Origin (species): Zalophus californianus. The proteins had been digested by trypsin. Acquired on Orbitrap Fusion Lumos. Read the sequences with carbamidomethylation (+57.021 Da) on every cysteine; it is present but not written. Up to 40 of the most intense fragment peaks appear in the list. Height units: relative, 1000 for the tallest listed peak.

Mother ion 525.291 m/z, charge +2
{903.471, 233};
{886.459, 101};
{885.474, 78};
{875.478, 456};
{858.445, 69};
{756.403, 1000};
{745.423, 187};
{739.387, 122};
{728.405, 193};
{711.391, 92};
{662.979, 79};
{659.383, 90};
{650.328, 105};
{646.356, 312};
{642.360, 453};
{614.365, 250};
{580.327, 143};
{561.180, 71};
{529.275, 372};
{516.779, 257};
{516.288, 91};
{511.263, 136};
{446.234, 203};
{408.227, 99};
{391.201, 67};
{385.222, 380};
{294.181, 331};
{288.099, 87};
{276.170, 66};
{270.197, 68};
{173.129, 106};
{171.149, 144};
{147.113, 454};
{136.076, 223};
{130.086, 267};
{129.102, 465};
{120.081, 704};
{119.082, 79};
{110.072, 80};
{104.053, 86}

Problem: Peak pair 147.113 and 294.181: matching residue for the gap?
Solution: The gap comes to 147.068. The residue that fits is phenylalanine (F), residue mass 147.068.

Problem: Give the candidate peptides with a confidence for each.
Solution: RLDGSLNFK 99%

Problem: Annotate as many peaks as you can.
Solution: 120.081 is imm F, 129.102 is y1-H2O, 130.086 is y1-NH3, 147.113 is y1, 270.197 is b2, 276.170 is y2-H2O, 294.181 is y2, 385.222 is b3, 391.201 is y3-NH3, 408.227 is y3, 511.263 is b5-H2O, 516.288 is prec-H2O 2+, 516.779 is prec-NH3 2+, 529.275 is b5, 614.365 is a6, 642.360 is b6, 728.405 is a7, 739.387 is b7-NH3, 756.403 is b7, 875.478 is y8-H2O, 885.474 is b8-H2O, 903.471 is b8